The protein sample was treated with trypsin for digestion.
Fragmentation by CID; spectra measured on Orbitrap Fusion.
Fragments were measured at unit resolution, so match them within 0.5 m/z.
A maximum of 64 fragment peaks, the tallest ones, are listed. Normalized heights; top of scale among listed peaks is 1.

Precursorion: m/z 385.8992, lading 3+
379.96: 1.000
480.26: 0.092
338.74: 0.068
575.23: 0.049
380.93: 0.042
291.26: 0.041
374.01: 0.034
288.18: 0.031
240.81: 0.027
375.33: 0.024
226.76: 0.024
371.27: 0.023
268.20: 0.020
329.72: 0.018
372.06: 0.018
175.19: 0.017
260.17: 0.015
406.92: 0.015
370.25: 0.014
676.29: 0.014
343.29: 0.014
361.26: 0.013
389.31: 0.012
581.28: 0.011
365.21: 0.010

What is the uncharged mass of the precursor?
1154.676 Da; that is (m/z − 1.00728) times 3.

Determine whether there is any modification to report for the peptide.
Yes. Modification entry: a TMT 6/10/11-plex tag on the N-terminus.

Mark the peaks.
575.23  y4
338.74  y5++
480.26  b2
240.81  b2++
291.26  b3++
371.27  y3-H2O
375.33  b4-H2O++
379.96  parent-H2O+++

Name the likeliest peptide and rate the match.
(+229.16)-LHTWTLR - high, 99%

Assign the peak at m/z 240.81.
m/z: 240.81 | Ion: b2++ | Description: the first 2 residues (LH), charge 2+